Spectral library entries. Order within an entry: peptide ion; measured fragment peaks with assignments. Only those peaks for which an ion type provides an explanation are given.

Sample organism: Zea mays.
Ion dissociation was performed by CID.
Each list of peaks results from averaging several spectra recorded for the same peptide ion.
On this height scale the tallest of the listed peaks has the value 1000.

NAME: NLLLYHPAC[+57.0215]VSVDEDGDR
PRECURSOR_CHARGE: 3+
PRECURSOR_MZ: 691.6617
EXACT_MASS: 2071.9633
# m/z	Intensity	label
923.41	1000	y16 2+
867.38	620	y15 2+ isotope
706.26	529	y6
866.87	449	y15 2+
810.33	299	y14 2+
892.35	291	y8
728.80	276	y13 2+
591.23	178	y5
805.32	156	y7
414.21	119	LYH internal
660.27	100	y12 2+
454.30	94	b4
979.95	72	y17 2+
ID confidence: confident

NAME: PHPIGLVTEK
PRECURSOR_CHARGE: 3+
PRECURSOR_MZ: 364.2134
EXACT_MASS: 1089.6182
# m/z	Intensity	label
502.27	1000	b5
377.19	633	y3
235.11	515	b2
332.17	271	b3
589.34	245	y5
646.37	232	y6
276.15	173	y2
308.17	170	b6 2+
405.22	170	HPIG internal
443.24	22	LVTE internal
ID confidence: confident

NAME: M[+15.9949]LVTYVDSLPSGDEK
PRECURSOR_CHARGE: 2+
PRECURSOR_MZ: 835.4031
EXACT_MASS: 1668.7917
# m/z	Intensity	label
632.28	1000	y6
360.19	611	b3
947.42	415	y9
606.29	385	b5-H2O
1046.49	349	y10
461.23	330	b4
361.20	282	b3 isotope
1310.59	227	y12
832.39	195	y8
1191.55	179	y11-H2O
332.20	176	a3
723.36	166	b6
826.39	118	p-H2O 2+
535.22	117	y5
925.43	117	b8
838.41	101	b7
624.30	99	b5
745.38	89	y7
803.39	83	p-CH4SO 2+
695.36	81	a6
ID confidence: confident